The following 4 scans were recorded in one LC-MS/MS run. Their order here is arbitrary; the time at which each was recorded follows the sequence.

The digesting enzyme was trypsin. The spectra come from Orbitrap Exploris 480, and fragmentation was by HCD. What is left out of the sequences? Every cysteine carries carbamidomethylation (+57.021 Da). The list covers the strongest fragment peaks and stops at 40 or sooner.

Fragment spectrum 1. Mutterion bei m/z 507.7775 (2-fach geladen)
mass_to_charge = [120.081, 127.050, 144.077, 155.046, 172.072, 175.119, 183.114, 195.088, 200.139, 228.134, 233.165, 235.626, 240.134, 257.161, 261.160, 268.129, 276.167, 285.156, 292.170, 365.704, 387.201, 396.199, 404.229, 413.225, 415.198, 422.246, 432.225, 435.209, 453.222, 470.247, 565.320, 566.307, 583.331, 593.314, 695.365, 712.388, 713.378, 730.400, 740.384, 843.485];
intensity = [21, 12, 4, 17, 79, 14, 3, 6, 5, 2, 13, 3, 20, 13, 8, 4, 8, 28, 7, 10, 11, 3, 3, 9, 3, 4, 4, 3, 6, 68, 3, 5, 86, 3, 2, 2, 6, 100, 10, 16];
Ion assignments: 175.119 y1, 276.167 y2, 413.225 y3, 470.247 y4, 235.626 y4 2+, 583.331 y5, 292.170 y5 2+, 730.400 y6, 365.704 y6 2+, 843.485 y7, 422.246 y7 2+, 172.072 b2, 285.156 b3, 432.225 b4, 396.199 y3-NH3, 453.222 y4-NH3, 565.320 y5-H2O, 566.307 y5-NH3, 712.388 y6-H2O, 713.378 y6-NH3, 155.046 b2-NH3, 268.129 b3-NH3, 415.198 b4-NH3, 144.077 a2, 257.161 a3, 404.229 a4, 195.088 int(GH), 200.139 int(NI-CO), 228.134 int(NI), 233.165 int(IF-CO), 261.160 int(IF), 120.081 immonium F
Leading candidate: GNIFLGHTR (confident, 99%)
Elution time: 25.6 minutes

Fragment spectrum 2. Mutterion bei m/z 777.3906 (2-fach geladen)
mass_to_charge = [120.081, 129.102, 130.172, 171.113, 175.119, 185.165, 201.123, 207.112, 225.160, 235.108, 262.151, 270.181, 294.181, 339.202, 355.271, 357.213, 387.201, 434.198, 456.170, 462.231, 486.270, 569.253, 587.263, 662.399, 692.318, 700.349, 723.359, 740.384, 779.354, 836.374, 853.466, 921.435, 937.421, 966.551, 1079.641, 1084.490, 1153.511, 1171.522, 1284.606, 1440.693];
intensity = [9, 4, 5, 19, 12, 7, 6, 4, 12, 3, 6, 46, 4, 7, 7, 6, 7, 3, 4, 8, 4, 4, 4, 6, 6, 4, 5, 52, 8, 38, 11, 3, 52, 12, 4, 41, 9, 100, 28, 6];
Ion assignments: 175.119 y1, 462.231 y4, 692.318 y6, 779.354 y7, 836.374 y8, 937.421 y9, 1084.490 y10, 1171.522 y11, 1284.606 y12, 1440.693 y14, 171.113 b2, 270.181 b3, 1153.511 y11-H2O, 201.123 int(IS), 207.112 int(SF-CO), 235.108 int(SF), 357.213 int(GVIS), 120.081 immonium F
Leading candidate: IGVISFTGSTETGER (confident, 99%)
Apparently also in the isolation window: EAGSEILIPPSFHR, charge 2, m/z 776.91; its peaks: 587.263 b6, 700.349 b7, 740.384 y6, 853.466 y7, 966.551 y8, 1079.641 y9
Elution time: 47.5 minutes

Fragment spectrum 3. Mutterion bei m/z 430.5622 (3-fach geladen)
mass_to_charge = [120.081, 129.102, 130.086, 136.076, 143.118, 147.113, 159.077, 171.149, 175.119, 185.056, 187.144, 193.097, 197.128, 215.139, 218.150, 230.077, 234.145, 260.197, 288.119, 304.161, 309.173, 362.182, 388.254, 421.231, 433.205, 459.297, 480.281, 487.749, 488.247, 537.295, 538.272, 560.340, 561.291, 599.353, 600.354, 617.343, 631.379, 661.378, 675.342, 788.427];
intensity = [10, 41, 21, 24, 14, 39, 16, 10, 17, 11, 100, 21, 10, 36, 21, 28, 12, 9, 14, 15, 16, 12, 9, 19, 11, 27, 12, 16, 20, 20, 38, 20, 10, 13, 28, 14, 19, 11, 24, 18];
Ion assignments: 175.119 y1, 304.161 y2, 433.205 y3, 675.342 y5, 788.427 y6, 487.749 y8 2+, 538.272 y9 2+, 215.139 b2, 197.128 b2-H2O, 187.144 a2, 288.119 int(TGE)
Leading candidate: TLTGELNKEER (confident, 99%)
Elution time: 22.8 minutes

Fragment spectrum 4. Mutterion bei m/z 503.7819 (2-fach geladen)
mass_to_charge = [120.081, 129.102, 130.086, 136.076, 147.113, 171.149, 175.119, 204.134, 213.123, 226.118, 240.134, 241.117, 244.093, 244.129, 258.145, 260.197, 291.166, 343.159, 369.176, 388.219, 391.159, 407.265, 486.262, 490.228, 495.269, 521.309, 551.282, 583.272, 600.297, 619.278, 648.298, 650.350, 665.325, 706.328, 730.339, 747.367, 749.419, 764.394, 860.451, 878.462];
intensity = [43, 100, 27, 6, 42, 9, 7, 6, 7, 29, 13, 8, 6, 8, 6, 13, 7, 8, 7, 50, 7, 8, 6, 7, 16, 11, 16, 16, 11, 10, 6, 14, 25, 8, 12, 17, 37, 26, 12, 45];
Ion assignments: 147.113 y1, 260.197 y2, 407.265 y3, 521.309 y4, 650.350 y5, 749.419 y6, 878.462 y7, 258.145 b2, 600.297 b5, 747.367 b6, 860.451 b7, 129.102 y1-H2O, 130.086 y1-NH3, 240.134 b2-H2O, 241.117 b2-NH3, 583.272 b5-NH3, 730.339 b6-NH3, 495.269 precursor-NH3 2+, 244.093 int(EN), 343.159 int(VEN), 391.159 int(ENF), 490.228 int(VENF), 120.081 immonium F
Leading candidate: KEVENFIK (confident, 99%)
Elution time: 25.2 minutes